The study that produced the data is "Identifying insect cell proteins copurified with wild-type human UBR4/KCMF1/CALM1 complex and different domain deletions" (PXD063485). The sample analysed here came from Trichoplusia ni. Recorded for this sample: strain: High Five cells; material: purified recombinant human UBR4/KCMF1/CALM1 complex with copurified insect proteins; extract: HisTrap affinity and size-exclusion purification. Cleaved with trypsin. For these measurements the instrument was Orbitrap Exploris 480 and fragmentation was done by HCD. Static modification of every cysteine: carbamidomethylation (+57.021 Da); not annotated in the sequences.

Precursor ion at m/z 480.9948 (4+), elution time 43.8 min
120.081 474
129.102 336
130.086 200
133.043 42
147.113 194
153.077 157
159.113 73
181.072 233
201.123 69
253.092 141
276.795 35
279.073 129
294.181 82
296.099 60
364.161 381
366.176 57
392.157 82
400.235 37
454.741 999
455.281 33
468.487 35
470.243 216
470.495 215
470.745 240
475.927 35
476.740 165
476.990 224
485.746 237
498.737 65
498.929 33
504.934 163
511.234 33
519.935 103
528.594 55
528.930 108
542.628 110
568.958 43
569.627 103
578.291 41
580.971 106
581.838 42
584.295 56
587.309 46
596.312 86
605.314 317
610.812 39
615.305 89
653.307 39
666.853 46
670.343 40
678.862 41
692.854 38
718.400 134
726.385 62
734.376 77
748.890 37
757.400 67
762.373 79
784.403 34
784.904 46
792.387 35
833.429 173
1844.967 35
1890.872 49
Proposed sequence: [+43.0058]-HDIPVRHDVRAAGCFK, 70%
Precursor neutral mass: 1919.950 Da
Fragment matches: F immonium 120.081, y1-H2O 129.102, y1-NH3 130.086, C(cam) immonium 133.043, y1 147.113, a1 153.077, b1 181.072, int(HD) 253.092, y2 294.181, b2 296.099, y8++ 454.741, precursor-NH3++++ 476.740, precursor-NH3++++ 13C 476.990, b8-NH3++ 498.737, y13+++ 504.934, y4 511.234, y14+++ 542.628, y15+++ 580.971, int(PVRHD) 605.314, y6 653.307, b13++ 734.376, y7-NH3 792.387